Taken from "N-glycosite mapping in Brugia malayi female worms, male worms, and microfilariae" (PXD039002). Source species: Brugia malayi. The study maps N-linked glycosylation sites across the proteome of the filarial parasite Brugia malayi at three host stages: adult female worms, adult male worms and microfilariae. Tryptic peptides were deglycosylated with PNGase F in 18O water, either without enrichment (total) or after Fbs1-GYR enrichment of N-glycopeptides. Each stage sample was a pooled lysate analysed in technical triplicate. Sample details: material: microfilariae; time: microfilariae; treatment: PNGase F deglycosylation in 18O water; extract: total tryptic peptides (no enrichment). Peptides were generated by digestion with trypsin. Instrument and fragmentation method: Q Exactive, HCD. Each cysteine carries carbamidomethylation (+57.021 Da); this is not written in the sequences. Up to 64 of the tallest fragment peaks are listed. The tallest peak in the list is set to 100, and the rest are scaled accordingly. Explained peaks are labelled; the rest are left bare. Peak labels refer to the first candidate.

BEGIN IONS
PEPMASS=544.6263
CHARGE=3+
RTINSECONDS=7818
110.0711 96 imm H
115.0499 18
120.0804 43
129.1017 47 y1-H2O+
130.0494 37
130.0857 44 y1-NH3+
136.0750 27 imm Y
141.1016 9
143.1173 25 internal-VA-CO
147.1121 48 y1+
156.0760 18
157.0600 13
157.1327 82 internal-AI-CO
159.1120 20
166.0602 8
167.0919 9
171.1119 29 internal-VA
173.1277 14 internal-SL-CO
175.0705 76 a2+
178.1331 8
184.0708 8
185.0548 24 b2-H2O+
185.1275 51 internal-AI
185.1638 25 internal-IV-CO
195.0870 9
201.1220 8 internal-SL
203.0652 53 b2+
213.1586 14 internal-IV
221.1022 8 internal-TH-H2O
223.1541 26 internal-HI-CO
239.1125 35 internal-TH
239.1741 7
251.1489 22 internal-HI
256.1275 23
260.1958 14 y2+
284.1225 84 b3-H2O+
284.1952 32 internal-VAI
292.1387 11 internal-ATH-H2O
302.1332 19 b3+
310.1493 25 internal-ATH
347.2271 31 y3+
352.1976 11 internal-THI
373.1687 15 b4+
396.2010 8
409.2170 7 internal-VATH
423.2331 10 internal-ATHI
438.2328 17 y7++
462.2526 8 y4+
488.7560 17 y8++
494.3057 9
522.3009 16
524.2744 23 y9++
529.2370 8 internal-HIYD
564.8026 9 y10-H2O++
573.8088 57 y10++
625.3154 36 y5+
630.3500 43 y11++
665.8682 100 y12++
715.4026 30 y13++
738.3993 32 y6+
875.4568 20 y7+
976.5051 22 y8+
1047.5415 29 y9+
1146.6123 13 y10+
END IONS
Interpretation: DSVAIVATHIYDSLK - almost certain
Formula: C73H118N18O24
Calculated mass: 1630.8566 Da
Backbone bonds with an ion: 13 of 14
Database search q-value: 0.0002
Protein: Innexin (Bma-inx-13, A0A4E9FKJ5)
Order not fixed by the main ion series: D1-S2